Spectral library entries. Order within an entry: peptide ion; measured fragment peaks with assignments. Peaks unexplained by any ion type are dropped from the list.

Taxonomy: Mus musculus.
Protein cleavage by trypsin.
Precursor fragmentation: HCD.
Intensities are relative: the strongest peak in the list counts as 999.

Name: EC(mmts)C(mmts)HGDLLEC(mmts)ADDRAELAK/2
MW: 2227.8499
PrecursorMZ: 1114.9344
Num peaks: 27
218.149 74 y2+
310.116 77 int. HGD
537.106 305 a4+
547.091 225 b4-H2O+
565.102 235 b4+
622.122 74 b5+
687.415 367 y6+
719.137 489 b6-H2O+
737.148 708 b6+
802.441 558 y7+
822.238 281 a7+
832.222 108 b7-H2O+
850.233 446 b7+
901.416 306 y16++
917.470 75 y8+
963.315 279 b8+
988.505 218 y9+
1041.883 223 b18++
1092.360 222 b9+
1105.926 659 p-H2O++
1137.506 544 y10+
1248.522 225 y11-H2O+
1266.547 816 y11+
1379.619 681 y12+
1492.706 539 y13+
1607.730 267 y14+
1664.758 999 y15+
P(correct): 99%